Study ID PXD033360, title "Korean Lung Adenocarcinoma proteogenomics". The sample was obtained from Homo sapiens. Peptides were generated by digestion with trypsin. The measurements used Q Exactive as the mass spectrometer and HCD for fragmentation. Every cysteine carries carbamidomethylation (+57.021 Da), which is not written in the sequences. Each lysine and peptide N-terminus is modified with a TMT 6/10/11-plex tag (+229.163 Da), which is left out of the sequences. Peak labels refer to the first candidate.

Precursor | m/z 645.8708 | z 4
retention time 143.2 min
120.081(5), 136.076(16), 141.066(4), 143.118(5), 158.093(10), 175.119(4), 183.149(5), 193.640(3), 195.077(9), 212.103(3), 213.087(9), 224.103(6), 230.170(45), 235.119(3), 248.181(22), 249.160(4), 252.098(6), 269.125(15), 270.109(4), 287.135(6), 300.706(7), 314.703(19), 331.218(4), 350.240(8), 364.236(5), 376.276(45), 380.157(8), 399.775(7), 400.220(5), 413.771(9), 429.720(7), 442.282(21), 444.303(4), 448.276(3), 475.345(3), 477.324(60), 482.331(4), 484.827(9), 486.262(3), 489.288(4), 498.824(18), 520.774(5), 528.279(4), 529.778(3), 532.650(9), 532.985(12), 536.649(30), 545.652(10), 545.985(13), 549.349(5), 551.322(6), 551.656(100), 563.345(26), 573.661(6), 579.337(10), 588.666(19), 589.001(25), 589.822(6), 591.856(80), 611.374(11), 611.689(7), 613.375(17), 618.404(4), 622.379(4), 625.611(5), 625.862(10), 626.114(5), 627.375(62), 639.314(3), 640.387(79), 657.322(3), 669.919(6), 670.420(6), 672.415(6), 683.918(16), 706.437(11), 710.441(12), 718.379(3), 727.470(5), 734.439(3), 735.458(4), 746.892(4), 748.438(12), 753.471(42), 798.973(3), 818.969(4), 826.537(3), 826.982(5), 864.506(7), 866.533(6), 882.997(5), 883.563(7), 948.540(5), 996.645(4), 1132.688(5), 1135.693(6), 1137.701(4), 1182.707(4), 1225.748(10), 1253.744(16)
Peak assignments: 136.08 (Y immonium); 193.64 (b1 2+); 230.17 (intact tag); 314.70 (b3 2+); 364.24 (b4 2+); 376.28 (y1); 413.77 (b5 2+); 442.28 (b6 2+); 477.32 (y2); 482.33 (b2-NH3); 498.82 (b7 2+); 563.35 (b8 2+); 591.86 (b9 2+); 611.37 (b3-NH3); 622.38 (y3-H2O); 627.38 (b10 2+); 640.39 (y3); 683.92 (b11 2+); 710.44 (b4-NH3); 727.47 (b4); 735.46 (y4-H2O); 748.44 (b12 2+); 753.47 (y4); 826.54 (b5); 864.51 (y5-NH3); 866.53 (b6-NH3); 883.56 (b6); 996.65 (b7); 1182.71 (b9); 1225.75 (a10); 1253.74 (b10)
Candidate: RLEVVGLEGAIEM(ox)GQIYTK (prob. 90%)
Modified residues: oxidation on M13
Elemental formula: C109[13C]8H196N26[15N]2O34S
Error: +5.5 ppm
Matched intensity: 53%
Backbone bonds with an ion: 15 of 18
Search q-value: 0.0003
Source protein: Diacylglycerol kinase alpha (DGKA, P23743)
Location: 653-671
Neutral mass: 2579.454 Da
Residues the ladder does not order: L2-E3, M13-Q15